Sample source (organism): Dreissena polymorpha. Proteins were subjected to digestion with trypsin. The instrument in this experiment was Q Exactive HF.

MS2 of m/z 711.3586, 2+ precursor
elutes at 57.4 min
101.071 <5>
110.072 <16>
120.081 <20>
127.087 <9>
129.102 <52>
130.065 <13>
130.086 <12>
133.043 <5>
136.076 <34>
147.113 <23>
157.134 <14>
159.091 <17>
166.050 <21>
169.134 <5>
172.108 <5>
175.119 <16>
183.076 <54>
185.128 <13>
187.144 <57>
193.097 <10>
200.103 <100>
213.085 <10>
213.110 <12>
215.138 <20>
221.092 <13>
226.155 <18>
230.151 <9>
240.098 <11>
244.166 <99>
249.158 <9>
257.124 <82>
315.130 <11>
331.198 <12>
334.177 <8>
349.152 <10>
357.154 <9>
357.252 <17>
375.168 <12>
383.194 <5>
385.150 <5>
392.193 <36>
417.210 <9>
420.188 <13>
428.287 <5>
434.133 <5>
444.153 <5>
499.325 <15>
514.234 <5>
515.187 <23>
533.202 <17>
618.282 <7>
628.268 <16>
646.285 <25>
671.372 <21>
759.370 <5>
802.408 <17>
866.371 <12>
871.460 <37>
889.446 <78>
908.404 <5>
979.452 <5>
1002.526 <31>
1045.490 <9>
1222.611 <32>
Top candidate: AQGYISMGDAALPK - near certain
PTMs: none; Chemical formula: C62H100N16O20S; Bonds covered: 11 of 13
Matched peaks: 101.071: imm(Q) | 129.102: y1-H2O | 130.086: y1-NH3 | 136.076: imm(Y) | 147.113: y1 | 157.134: int AL-CO | 172.108: a2 | 183.076: b2-NH3 | 185.128: int AL | 193.097: int GY-CO | 200.103: b2 | 221.092: int GY | 226.155: y2-H2O | 240.098: b3-NH3 | 244.166: y2 | 257.124: b3 | 315.130: int GDAA | 334.177: int GYI | 349.152: int QGY | 357.252: y3 | 392.193: a4 | 420.188: b4 | 428.287: y4 | 499.325: y5 | 671.372: y7 | 802.408: y8 | 889.446: y9 | 1002.526: y10 | 1222.611: y12